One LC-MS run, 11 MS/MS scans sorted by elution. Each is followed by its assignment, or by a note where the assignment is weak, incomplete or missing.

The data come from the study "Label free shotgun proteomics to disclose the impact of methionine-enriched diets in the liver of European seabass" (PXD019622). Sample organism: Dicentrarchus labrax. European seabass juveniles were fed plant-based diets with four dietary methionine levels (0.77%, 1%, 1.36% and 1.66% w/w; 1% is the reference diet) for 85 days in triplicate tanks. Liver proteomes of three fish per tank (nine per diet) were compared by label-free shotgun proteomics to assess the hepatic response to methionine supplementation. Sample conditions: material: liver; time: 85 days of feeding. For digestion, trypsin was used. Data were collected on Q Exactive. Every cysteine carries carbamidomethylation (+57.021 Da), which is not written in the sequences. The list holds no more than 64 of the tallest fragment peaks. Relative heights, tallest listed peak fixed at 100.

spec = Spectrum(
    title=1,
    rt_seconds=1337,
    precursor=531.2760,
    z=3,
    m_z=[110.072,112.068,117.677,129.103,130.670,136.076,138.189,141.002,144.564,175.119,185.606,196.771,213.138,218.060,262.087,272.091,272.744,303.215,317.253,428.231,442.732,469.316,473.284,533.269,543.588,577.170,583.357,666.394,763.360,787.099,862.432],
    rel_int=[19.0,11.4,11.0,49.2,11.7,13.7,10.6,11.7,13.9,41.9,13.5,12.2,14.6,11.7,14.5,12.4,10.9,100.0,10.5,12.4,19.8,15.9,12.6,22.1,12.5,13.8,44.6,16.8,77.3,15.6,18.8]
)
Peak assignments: y1 = 175.12, int(NM(ox)) = 262.09, y2 = 303.22, b5 = 469.32, y4 = 533.27, b6 = 583.36, b7-CH4SO = 666.39, y6 = 763.36, y7 = 862.43
Ranking:
- KGVAINM(ox)VTEDDKR (99%)
Precursor mass error: +1.6 ppm
Bond coverage: 7 of 13
Source protein: RNA helicase (LOC127349463, A0A8C4EDY4)
Position in protein: 414-427
Precursor neutral mass: 1590.806 Da

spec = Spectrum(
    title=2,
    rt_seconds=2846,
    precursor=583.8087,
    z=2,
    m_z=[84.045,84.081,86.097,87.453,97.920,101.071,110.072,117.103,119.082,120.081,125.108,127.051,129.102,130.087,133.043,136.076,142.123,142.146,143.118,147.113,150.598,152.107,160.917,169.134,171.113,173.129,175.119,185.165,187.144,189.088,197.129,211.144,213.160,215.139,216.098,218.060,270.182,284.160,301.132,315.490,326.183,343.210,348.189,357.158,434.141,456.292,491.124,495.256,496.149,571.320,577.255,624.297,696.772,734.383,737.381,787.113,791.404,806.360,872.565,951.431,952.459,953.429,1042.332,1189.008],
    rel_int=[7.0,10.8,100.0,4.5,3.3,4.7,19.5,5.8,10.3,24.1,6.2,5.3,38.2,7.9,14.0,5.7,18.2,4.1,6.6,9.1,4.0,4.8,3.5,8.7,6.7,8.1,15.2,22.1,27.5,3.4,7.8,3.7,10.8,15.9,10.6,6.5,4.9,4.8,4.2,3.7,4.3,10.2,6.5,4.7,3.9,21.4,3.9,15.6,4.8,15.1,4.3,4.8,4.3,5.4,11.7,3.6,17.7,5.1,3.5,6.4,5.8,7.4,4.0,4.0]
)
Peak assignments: E-H2O immonium = 84.05, K-NH3 immonium = 84.08, L/I immonium = 86.10, Q immonium = 101.07, F immonium = 120.08, y1-H2O = 129.10, y1-NH3 = 130.09, y1 = 147.11, a2 = 187.14, b2-H2O = 197.13, b2 = 215.14, b3-H2O = 284.16, y3 = 348.19, y4 = 495.26, y5 = 624.30, y6 = 737.38
Ranking:
- LTSQLEFSNK (99%)
Precursor mass error: +4.2 ppm
Bond coverage: 6 of 9
Source protein: Translocated promoter region a, nuclear basket protein (LOC127363989, A0A8P4GGC1)
Position in protein: 716-725
Precursor neutral mass: 1165.603 Da

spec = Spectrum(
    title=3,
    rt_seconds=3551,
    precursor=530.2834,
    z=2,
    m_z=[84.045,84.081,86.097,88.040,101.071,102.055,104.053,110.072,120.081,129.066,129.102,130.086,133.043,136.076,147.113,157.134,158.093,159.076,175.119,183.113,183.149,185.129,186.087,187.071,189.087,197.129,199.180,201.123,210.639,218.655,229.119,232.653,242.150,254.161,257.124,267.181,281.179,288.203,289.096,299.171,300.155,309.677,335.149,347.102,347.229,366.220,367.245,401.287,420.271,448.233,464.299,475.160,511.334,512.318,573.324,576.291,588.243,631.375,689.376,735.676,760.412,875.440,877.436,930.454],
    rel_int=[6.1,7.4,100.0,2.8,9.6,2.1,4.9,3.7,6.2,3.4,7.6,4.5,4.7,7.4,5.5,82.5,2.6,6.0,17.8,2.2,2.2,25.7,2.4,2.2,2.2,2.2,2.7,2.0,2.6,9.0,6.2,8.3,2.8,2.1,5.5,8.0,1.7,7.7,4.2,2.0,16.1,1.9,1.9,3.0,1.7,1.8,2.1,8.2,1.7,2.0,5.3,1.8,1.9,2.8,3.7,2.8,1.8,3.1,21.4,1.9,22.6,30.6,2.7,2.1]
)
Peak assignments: Q-NH3 immonium = 84.05, L/I immonium = 86.10, D immonium = 88.04, Q immonium = 101.07, C(cam) immonium = 133.04, a2 = 157.13, y1-NH3 = 158.09, int(DA-CO) = 159.08, y1 = 175.12, b2 = 185.13, int(DA) = 187.07, int(LD-CO) = 201.12, int(LD) = 229.12, int(QI) = 242.15, y2 = 288.20, int(CQ) = 289.10, b3 = 300.16, int(DAC) = 347.10, y3 = 401.29, int(DACQ) = 475.16, y4-H2O = 511.33, y4-NH3 = 512.32, y5 = 689.38, y6 = 760.41, y7 = 875.44
Ranking:
- ALDACQIIR (99%)
Precursor mass error: -1.9 ppm
Bond coverage: 6 of 8
Source protein: Pseudouridine-5'-phosphatase (pudp, A0A8C4DZL1)
Position in protein: 61-69
Precursor neutral mass: 1058.552 Da

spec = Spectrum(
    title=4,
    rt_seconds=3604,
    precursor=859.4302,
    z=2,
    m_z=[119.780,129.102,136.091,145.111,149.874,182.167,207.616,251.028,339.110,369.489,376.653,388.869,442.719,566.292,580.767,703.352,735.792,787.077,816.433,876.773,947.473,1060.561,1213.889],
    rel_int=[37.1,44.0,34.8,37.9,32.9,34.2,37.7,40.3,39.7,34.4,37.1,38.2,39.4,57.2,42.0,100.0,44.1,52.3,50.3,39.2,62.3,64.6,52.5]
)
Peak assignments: y1-H2O = 129.10, y4 = 566.29, y5 = 703.35, y6 = 816.43, y7 = 947.47, y8 = 1060.56
Ranking:
- VSQEDVLMLHQQYK (90%)
Precursor mass error: -2.7 ppm
Bond coverage: 5 of 13
Precursor neutral mass: 1716.846 Da

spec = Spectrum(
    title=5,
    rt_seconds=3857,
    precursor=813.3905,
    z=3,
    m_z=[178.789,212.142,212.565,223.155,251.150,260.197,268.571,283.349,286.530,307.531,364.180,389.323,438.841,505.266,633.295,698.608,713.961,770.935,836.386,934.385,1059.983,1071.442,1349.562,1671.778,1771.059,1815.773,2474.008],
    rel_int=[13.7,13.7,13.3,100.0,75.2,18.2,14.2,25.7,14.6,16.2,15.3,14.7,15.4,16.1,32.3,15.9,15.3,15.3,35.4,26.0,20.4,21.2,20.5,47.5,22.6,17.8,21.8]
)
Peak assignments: a2 = 223.16, b2 = 251.15, b3-H2O = 364.18, y5 = 633.30, y15 2+ = 836.39, y8 = 934.39, y9 = 1071.44, y15 = 1671.78
Ranking:
- HIMSAAGVPIIGGYHGEDQSNER (60%)
- another sequence or form (40%)
Precursor neutral mass: 2437.150 Da

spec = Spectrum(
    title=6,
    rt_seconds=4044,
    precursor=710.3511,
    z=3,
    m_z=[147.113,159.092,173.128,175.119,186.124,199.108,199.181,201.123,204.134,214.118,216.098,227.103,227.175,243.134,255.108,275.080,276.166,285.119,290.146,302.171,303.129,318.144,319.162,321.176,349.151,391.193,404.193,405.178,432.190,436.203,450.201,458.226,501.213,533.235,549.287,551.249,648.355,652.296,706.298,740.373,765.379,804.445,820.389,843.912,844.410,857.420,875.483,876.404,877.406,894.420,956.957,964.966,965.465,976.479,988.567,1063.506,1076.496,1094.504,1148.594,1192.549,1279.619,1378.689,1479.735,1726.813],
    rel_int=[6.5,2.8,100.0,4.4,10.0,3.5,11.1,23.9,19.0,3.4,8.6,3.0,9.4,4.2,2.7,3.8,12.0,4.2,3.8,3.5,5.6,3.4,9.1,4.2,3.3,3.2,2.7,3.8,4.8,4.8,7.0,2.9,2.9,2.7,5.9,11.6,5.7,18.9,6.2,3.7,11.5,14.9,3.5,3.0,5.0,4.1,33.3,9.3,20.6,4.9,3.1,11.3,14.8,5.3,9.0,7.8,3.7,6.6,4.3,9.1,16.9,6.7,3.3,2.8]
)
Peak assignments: y1 = 147.11, a2 = 173.13, y2-H2O = 186.12, b2 = 201.12, y2 = 204.13, int(TN) = 216.10, int(EI) = 243.13, int(TNS-H2O) = 285.12, b3 = 302.17, int(TNS) = 303.13, y3 = 319.16, int(NSF) = 349.15, y4-H2O = 432.19, y4 = 450.20, int(KEAE) = 458.23, y5-H2O = 533.24, y5 = 551.25, y6 = 652.30, y14 2+ = 740.37, y7 = 765.38, y16 2+ = 857.42, y8 = 894.42, y18 2+ = 964.97, y9 = 965.47, y10-H2O = 1076.50, y10 = 1094.50, y12 = 1279.62, y13 = 1378.69, y14 = 1479.74
Ranking:
- TVTNSFTVGKEAEITTMDGK (99%)
Precursor mass error: -2.0 ppm
Bond coverage: 16 of 19
Precursor neutral mass: 2128.031 Da

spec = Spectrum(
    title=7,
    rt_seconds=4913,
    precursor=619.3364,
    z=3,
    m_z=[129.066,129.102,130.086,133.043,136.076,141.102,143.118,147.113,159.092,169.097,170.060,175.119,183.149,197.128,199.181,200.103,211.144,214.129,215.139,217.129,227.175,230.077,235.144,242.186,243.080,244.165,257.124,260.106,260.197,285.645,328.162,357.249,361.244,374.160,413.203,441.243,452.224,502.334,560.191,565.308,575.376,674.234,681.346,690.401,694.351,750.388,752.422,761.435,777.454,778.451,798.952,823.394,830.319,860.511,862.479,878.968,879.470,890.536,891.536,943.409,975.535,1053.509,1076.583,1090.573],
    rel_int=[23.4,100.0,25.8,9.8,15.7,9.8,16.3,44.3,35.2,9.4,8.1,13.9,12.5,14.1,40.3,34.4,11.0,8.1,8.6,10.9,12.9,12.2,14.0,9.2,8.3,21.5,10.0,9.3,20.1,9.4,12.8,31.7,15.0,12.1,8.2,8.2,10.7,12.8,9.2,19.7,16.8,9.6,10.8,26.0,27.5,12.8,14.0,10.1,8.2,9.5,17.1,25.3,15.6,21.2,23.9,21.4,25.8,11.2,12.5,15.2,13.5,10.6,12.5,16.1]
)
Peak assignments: y1-H2O = 129.10, y1-NH3 = 130.09, C(cam) immonium = 133.04, y1 = 147.11, y2-H2O = 242.19, b2 = 260.11, y2 = 260.20, b5 2+ = 285.65, y3 = 361.24, int(CGR) = 374.16, y5 = 575.38, y6 = 690.40, y14-H2O 2+ = 761.44, y15 2+ = 798.95, y8 = 860.51, y16 2+ = 878.97, y16 2+ isotope = 879.47, y9 = 975.54, b10 = 1053.51, y10 = 1076.58
Ranking:
- VCGRPPITDGIDTLTLK (99%)
Precursor mass error: +0.0 ppm
Bond coverage: 12 of 16
Source protein: Beta-2-glycoprotein 1 (LOC127354283, A0A8C4HII0)
Position in protein: 24-40
Precursor neutral mass: 1854.987 Da

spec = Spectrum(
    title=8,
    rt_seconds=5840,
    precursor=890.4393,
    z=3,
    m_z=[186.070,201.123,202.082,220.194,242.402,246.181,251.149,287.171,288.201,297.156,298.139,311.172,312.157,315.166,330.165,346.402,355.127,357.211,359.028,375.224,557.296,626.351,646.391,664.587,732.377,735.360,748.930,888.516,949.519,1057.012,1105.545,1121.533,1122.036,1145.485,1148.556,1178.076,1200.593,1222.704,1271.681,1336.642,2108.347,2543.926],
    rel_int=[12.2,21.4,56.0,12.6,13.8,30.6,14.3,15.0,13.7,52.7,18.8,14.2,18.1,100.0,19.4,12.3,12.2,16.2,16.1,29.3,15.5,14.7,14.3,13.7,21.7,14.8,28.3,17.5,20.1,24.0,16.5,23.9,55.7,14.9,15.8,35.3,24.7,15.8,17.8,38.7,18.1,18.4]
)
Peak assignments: int(SL) = 201.12, b2 = 202.08, y2 = 246.18, int(HL) = 251.15, a3 = 287.17, b3-H2O = 297.16, b3-NH3 = 298.14, b3 = 315.17, y3-H2O = 357.21, y3 = 375.22, b5 = 557.30, y6 = 732.38, y18 2+ = 1057.01, y19 2+ = 1121.53, y19 2+ isotope = 1122.04, y20 2+ = 1178.08
Ranking:
- NSLLEDDNTFHLVRPADEIDEVK (90%)
Precursor mass error: -0.7 ppm
Bond coverage: 7 of 22
Source protein: Plexin b2a, tandem duplicate 1 (LOC127358667, A0A8C4EG40)
Position in protein: 1607-1629
Precursor neutral mass: 2668.296 Da

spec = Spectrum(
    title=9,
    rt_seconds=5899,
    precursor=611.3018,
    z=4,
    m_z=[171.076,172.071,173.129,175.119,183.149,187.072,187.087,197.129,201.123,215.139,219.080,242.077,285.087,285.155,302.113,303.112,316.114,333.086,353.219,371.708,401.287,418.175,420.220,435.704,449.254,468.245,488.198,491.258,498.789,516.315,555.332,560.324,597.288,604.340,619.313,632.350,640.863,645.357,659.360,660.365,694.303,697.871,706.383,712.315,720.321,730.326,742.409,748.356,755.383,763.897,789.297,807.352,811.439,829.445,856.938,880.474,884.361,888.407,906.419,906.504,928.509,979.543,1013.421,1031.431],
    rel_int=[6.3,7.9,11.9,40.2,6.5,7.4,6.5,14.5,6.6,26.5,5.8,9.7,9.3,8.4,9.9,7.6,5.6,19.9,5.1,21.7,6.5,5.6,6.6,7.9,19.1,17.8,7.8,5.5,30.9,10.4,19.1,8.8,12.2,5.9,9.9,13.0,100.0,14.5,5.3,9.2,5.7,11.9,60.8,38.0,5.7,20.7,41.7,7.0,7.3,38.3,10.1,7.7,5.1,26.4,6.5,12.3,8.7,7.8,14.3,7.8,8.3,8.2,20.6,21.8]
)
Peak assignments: int(GN) = 172.07, y1 = 175.12, a2 = 215.14, int(GNI) = 285.16, int(DW) = 302.11, int(MGN) = 303.11, b3-H2O = 353.22, y7 2+ = 449.25, b4-H2O = 468.25, int(KDED) = 488.20, y8 2+ = 498.79, y9 2+ = 555.33, b5-H2O = 597.29, y11-NH3 2+ = 632.35, y11 2+ = 640.86, y12-NH3 2+ = 697.87, y12 2+ = 706.38, b6-H2O = 712.32, b6 = 730.33, y13-NH3 2+ = 755.38, y13 2+ = 763.90, y14 2+ = 856.94, y7-NH3 = 880.47, y8-NH3 = 979.54, b8-H2O = 1013.42, b8 = 1031.43
Ranking:
- ELKDEDWDMGNIVHTLTNRR (90%)
Precursor mass error: +1.0 ppm
Bond coverage: 8 of 19
Source protein: 1,4-alpha-glucan branching enzyme (gbe1b, A0A8C4IFP1)
Position in protein: 436-455
Precursor neutral mass: 2441.178 Da

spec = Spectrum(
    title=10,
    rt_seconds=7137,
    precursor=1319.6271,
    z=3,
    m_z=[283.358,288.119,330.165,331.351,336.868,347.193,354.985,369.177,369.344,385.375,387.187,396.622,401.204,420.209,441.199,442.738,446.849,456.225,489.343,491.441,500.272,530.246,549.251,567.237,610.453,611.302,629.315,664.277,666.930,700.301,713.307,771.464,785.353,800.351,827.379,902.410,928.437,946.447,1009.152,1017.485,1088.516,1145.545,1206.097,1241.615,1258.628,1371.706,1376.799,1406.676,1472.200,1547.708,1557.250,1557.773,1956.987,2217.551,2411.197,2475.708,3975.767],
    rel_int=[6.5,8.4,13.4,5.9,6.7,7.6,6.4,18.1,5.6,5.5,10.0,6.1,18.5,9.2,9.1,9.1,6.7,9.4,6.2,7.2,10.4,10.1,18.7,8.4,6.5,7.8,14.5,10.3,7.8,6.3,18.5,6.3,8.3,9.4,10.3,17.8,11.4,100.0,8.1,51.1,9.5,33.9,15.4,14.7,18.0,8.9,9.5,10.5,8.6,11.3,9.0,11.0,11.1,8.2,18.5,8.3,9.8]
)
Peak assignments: int(ASE) = 288.12, int(SEL) = 330.17, b4-H2O = 369.18, b4 = 387.19, int(ASEL) = 401.20, y4 = 420.21, int(PMVQ) = 456.23, b5 = 500.27, y5 = 549.25, b6-H2O = 611.30, b6 = 629.32, y6 = 664.28, b8-H2O = 827.38, b9 = 902.41, y9-H2O = 928.44, y9 = 946.45, y10 = 1017.49, y11 = 1088.52, y12 = 1145.55, y23 2+ = 1206.10, y24 2+ = 1241.62, y13 = 1258.63, y14 = 1371.71, y23 = 2411.20
Ranking:
- VASELESEGLMAEEAPMVQAQQQELLGAAPGKDEADSK (90%)
Precursor mass error: -1.8 ppm
Bond coverage: 15 of 37
Source protein: Spectrin alpha chain, non-erythrocytic 1 (sptan1, A0A8C4ER16)
Position in protein: 1152-1189
Precursor neutral mass: 3955.859 Da

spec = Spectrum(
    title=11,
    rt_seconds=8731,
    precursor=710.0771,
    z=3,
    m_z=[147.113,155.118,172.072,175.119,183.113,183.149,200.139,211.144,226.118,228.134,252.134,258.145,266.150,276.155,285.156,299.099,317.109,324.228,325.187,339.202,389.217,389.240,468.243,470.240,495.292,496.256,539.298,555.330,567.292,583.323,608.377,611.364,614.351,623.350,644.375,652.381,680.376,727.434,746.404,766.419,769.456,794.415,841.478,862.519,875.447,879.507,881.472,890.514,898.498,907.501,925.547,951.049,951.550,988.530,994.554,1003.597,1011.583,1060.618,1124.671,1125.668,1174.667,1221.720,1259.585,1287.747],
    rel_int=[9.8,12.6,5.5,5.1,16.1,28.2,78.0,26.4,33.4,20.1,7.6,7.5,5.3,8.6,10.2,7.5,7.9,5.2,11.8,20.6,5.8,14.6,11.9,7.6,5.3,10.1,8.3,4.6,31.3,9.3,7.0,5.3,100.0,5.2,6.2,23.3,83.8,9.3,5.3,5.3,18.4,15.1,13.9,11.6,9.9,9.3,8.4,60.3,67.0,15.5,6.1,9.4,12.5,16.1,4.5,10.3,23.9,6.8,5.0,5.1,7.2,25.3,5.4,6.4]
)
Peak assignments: y1 = 147.11, int(GN) = 172.07, int(LP-CO) = 183.15, a2 = 200.14, int(LP) = 211.14, int(PQ) = 226.12, b2 = 228.13, int(PPG) = 252.13, y2-H2O = 258.15, y2 = 276.16, int(IGN) = 285.16, int(LPL) = 324.23, b3 = 325.19, int(LPQ) = 339.20, y3 = 389.24, int(PQIE) = 468.24, int(PGPFA) = 470.24, int(PLIGN) = 495.29, int(PPGPF) = 496.26, int(PPGPFA) = 567.29, int(PGPFAL) = 583.32, int(PLIGNL) = 608.38, y11 2+ = 611.36, y5 = 614.35, y6 = 727.43, a8 = 766.42, b8 = 794.42, y7 = 841.48, a9 = 879.51, y8-NH3 = 881.47, y8 = 898.50, b9 = 907.50, y18 2+ = 951.05, y18 2+ isotope = 951.55, y9-NH3 = 994.55, y9 = 1011.58, y10 = 1124.67, y10 isotope = 1125.67, y11 = 1221.72, b13 = 1287.75
Ranking:
- NLPPGPFALPLIGNLPQIEK (99%)
Precursor mass error: +0.1 ppm
Bond coverage: 13 of 19
Source protein: Cytochrome P450 2G1 (LOC127363091, A0A8C4ENN1)
Position in protein: 27-46
Precursor neutral mass: 2127.209 Da